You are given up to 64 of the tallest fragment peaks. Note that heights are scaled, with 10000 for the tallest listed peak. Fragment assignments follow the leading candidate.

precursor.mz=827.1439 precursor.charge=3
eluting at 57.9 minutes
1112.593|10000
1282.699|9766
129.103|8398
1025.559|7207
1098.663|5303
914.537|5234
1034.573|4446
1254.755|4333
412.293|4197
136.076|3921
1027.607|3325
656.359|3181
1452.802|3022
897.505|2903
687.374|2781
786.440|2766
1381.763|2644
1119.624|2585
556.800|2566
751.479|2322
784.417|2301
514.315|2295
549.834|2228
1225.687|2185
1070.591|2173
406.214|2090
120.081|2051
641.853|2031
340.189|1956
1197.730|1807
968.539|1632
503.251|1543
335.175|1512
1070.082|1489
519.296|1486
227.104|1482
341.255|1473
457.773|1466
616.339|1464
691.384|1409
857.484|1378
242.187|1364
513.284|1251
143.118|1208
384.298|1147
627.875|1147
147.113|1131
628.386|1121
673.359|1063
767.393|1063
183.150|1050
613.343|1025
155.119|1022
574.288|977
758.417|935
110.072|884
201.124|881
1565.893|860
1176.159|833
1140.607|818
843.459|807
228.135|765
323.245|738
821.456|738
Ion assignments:
110.07: H immonium
129.10: y1-H2O
136.08: Y immonium
147.11: y1
201.12: int. IS
227.10: int. PE
228.14: int. AVG
242.19: b2
323.25: b3-H2O
335.18: y3
340.19: int. PEL
341.26: b3
384.30: a4
406.21: y4
412.29: b4
457.77: b8²⁺
503.25: int. PELY
513.28: y10²⁺
514.32: b9²⁺
519.30: y5
549.83: b10²⁺
556.80: y11²⁺
613.34: y12²⁺
616.34: int. PELYI
627.88: b12²⁺
641.85: y13²⁺
656.36: y6
687.37: int. PELYIA
691.38: y14²⁺
751.48: b7
767.39: y7-NH3
784.42: y7
897.51: y8
914.54: b8
968.54: y9
1025.56: y10
1034.57: y20²⁺
1070.08: y21²⁺
1070.59: y21²⁺ M+1
1098.66: b10
1112.59: y11
1119.62: y22²⁺
1176.16: y23²⁺
1197.73: b11
1225.69: y12
1254.76: b12
1282.70: y13
1381.76: y14
1452.80: y15
1565.89: y16
Putative IDs:
* KIVAPELYIAVGISGAIQHLAGMK, confident, 99%
Calculated mass: 2478.4032 Da; Precursor error: +2.7 ppm; Share of listed intensity explained: 87%; Species: Homo sapiens

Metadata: The sample comes from Homo sapiens. Spectra were acquired by HCD fragmentation.